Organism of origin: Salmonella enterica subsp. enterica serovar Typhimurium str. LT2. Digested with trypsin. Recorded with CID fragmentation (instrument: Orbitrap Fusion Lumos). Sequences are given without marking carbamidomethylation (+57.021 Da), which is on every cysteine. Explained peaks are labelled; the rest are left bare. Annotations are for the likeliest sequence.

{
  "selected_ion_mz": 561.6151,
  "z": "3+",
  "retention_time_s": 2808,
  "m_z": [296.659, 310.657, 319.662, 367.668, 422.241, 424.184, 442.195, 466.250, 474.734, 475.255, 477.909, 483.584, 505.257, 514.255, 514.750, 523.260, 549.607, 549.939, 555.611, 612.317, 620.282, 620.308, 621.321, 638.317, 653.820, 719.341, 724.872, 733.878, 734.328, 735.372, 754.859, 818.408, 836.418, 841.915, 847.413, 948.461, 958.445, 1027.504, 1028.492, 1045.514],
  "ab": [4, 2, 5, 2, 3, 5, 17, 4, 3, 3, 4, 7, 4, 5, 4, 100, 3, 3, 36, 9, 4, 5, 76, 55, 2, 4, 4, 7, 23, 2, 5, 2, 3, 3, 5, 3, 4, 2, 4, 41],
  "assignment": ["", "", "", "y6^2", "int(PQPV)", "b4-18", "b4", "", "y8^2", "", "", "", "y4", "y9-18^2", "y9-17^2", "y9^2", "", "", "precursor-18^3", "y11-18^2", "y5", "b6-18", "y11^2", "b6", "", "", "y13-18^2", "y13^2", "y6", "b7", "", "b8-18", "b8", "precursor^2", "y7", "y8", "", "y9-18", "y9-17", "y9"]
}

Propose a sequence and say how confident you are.
ESPQPVPTLNDQMAR
Probability correct: 0.99